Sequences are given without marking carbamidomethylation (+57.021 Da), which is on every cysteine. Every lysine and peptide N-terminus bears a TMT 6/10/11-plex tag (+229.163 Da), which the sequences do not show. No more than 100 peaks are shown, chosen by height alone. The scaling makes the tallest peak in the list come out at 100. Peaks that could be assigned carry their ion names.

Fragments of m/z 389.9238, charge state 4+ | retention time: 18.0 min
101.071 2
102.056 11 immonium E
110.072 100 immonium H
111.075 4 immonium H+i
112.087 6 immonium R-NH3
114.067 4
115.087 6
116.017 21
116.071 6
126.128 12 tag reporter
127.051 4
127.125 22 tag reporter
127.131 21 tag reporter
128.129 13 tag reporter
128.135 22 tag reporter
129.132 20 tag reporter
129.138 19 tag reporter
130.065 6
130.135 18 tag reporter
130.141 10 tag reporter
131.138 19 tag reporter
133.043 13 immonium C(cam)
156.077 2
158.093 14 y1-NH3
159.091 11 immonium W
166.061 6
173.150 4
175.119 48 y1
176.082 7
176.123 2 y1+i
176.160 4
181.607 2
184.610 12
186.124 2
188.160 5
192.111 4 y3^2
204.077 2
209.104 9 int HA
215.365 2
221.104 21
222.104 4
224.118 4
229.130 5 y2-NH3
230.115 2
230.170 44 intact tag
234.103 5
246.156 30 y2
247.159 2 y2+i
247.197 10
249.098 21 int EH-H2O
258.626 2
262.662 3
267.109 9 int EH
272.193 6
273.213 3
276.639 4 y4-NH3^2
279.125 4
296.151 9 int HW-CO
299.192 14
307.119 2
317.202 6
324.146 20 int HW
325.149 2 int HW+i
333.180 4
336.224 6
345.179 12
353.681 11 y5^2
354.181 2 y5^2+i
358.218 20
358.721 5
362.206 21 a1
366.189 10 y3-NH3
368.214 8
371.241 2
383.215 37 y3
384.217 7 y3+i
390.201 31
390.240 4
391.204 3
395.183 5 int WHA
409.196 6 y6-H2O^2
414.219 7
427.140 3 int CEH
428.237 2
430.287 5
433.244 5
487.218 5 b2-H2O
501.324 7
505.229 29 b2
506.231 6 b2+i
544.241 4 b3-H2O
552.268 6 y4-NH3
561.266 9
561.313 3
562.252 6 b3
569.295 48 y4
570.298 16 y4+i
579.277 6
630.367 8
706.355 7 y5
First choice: CDGCEHWHAR
Confidence in the match: 99%
Other contenders: nothing close
Mods: only the fixed ones
Chemical formula: C61[13C]4H94N21[15N]O19S2
Error: +3.2 ppm
Intensity explained: 70%
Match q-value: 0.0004
Protein: Laminin subunit alpha-2 (Lama2, Q60675)
Protein's organism: Mus musculus
Precursor neutral mass: 1555.666 Da
Stretches of unproven order: C1-D2, C4-E5

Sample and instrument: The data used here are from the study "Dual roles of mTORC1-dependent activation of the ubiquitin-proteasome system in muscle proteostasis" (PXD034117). The sample is from Mus musculus. Sample conditions: material: skeletal muscle. Cleavage enzyme: trypsin. Spectra from Q Exactive HF.